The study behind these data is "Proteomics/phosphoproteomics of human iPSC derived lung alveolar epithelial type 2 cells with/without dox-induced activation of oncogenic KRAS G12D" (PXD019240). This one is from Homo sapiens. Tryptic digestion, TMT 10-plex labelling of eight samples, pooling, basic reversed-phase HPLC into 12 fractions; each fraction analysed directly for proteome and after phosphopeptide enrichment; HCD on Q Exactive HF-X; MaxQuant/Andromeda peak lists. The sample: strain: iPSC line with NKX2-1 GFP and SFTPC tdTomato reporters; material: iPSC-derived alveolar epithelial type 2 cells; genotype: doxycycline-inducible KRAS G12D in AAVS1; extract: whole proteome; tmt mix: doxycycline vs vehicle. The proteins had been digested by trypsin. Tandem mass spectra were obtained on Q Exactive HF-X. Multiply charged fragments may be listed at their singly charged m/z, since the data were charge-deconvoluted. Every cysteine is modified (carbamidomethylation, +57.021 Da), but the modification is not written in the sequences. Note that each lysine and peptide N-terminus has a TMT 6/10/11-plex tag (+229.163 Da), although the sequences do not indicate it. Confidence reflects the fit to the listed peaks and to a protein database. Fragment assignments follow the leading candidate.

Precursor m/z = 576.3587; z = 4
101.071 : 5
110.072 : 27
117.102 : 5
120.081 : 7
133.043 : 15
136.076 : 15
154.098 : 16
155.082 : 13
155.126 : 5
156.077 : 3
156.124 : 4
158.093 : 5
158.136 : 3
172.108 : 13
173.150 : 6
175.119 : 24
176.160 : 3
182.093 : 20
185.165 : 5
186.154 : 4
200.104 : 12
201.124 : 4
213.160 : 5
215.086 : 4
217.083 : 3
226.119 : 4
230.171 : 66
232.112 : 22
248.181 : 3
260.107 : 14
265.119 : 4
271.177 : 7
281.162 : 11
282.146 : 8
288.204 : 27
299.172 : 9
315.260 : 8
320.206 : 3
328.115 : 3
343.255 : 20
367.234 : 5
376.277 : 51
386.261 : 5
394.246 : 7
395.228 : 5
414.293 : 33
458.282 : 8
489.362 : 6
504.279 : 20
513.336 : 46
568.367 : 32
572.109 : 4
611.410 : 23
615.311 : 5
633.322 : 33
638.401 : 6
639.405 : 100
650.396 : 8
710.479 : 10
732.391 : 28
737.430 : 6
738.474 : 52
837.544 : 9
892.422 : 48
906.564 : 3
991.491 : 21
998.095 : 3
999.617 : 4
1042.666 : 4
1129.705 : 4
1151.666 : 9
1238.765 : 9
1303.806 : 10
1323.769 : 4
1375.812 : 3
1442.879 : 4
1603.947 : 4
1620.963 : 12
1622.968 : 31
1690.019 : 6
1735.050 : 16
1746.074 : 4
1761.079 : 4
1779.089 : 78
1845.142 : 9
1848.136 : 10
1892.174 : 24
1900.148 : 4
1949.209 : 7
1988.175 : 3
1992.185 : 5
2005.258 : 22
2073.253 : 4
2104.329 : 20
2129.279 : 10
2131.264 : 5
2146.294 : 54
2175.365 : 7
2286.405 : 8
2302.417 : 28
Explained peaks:
376.277: y1 +K
489.362: y2 +L
999.617: y6
1845.142: y11
343.255: b1 +L
458.282: b2 +D
1303.806: b7
1442.879: b8-NH3
315.260: a1
572.109: parent-NH3 4+
2302.417: parent
101.071: immonium Q
120.081: immonium F
230.171: tag ion
Best match: LDLKLFDRPQELK (strong)
Mass error: +1.2 ppm
Bond coverage: 5 of 12
Precursor neutral mass: 2301.406 Da